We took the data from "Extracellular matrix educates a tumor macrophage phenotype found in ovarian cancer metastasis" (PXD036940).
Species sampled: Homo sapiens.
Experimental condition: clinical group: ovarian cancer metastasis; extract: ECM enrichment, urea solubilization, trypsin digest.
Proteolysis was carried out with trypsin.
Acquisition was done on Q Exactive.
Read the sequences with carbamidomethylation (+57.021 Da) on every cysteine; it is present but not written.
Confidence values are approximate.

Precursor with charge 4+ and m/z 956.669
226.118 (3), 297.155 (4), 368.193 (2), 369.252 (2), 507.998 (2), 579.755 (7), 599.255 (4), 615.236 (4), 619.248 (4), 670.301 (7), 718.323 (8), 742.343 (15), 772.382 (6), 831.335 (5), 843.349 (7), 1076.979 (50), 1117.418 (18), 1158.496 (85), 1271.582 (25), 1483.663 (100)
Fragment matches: int(PQ) = 226.118, int(PQA) = 297.155, int(PQAA) = 368.193, y11++ = 579.755, b7 = 615.236, y6 = 619.248, y21+++ = 718.323, y21++ = 1076.979, b11 = 1117.418, y11 = 1158.496, y12 = 1271.582, y14 = 1483.663
Ranking:
1) GDQDAGACEVNPLACLPQAAACAPDLPAFSHGGFSHN(deam) - toss-up